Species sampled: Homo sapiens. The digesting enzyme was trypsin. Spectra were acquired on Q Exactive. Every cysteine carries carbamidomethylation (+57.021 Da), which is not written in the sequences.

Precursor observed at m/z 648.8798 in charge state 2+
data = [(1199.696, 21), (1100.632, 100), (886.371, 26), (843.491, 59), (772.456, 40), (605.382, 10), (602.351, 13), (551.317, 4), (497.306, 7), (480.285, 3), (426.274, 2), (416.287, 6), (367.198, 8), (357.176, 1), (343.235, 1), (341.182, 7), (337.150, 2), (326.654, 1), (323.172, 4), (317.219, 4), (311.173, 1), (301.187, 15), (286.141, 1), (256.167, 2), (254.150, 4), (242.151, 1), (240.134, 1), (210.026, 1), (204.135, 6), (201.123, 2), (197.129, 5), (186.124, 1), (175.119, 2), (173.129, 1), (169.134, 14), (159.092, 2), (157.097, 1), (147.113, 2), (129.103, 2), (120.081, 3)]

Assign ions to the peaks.
147.113 = y1, 204.135 = y2, 317.219 = y3, 416.287 = y4, 602.351 = y6, 772.456 = y8, 843.491 = y9, 1100.632 = y12, 1199.696 = y13, 197.129 = b2, 254.150 = b3, 341.182 = b4, 129.103 = y1-H2O, 186.124 = y2-H2O, 323.172 = b4-H2O, 169.134 = a2, 157.097 = internal-VG, 173.129 = internal-SL-CO, 201.123 = internal-SL, 242.151 = internal-LAG, 286.141 = internal-GEV, 357.176 = internal-GIGE

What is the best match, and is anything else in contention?
PVGSLAGIGEVLGK, 0.99

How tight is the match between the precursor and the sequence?
Against the calculated m/z of 648.8797, the error is +0.1 ppm.